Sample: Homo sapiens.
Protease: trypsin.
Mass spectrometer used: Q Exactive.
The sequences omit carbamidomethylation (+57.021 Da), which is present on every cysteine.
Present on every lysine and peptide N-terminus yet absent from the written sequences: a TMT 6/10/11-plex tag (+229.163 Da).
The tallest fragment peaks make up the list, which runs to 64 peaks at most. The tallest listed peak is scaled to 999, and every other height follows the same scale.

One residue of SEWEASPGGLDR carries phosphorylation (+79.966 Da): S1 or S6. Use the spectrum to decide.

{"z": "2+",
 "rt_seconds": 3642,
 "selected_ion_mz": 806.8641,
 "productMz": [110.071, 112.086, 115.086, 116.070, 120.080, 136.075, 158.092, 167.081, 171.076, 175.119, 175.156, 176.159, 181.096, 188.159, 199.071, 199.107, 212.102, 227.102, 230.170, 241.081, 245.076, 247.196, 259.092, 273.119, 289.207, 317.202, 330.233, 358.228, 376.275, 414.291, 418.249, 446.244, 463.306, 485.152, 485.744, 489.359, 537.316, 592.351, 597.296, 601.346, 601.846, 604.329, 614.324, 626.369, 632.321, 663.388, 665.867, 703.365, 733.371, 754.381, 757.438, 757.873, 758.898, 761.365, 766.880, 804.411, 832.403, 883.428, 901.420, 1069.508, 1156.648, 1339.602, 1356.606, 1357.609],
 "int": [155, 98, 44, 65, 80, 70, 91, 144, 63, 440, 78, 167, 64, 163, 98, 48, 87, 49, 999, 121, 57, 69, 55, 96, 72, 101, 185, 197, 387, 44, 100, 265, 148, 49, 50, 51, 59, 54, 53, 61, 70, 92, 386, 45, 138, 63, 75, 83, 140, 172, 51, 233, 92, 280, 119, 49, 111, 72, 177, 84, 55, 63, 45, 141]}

Ion(s) b2 at 446.244, b3 at 632.321 and b4 at 761.365: match for S6, no match for S1. The peptide is SEWEAS[Phospho]PGGLDR, with the modification on S6.

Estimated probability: 99%
Ions assigned:
112.086  immonium R-NH3
158.092  y1-NH3
175.119  y1
212.102  internal PGG
230.170  intact tag
273.119  y2-NH3
289.207  a1
317.202  b1
418.249  a2
446.244  b2
597.296  y6-NH3
604.329  a3
614.324  y6
632.321  b3
733.371  a4
754.381  y8-H3PO4
757.873  prec-H3PO4^2+
761.365  b4
804.411  a5
832.403  b5
883.428  y9-H3PO4
901.420  b6-H3PO4
1069.508  y10-H3PO4